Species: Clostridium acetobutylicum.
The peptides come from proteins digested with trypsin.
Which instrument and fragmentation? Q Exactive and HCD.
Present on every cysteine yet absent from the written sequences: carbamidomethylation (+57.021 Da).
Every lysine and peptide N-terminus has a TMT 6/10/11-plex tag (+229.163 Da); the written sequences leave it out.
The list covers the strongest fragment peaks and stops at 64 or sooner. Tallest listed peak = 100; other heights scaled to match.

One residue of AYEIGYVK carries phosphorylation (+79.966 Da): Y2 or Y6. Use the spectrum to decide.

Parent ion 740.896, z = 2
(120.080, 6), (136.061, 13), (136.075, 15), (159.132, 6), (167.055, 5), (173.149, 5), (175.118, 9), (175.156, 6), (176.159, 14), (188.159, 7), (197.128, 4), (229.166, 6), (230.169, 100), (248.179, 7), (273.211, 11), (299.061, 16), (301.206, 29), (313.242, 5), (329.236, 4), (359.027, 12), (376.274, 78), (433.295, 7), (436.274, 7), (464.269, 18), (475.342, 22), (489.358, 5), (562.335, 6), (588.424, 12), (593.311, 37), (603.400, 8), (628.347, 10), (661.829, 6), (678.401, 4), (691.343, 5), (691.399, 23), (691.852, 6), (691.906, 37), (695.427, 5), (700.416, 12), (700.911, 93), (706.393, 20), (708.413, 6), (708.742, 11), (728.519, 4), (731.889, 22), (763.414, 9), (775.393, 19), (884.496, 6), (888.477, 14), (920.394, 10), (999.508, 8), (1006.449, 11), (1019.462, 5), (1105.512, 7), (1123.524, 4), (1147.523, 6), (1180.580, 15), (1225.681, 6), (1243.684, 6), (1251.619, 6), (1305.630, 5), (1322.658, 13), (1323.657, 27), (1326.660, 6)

Y6 is the site: AYEIGY(+79.97)VK. b3 at 593.311, b4 at 706.393 and y4 at 775.393 can be explained by Y6 but not by Y2.

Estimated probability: 99%
Assigned peaks:
Y immonium: 136.075
cleaved tag: 230.169
a1: 273.211
b1: 301.206
y1: 376.274
a2: 436.274
b2: 464.269
y2: 475.342
b3: 593.311
a4: 678.401
parent-98^2: 691.906
b4: 706.393
parent-18^2: 731.889
b5: 763.414
y4: 775.393
y5: 888.477
y6-18: 999.508
b6: 1006.449
b7: 1105.512
y7: 1180.580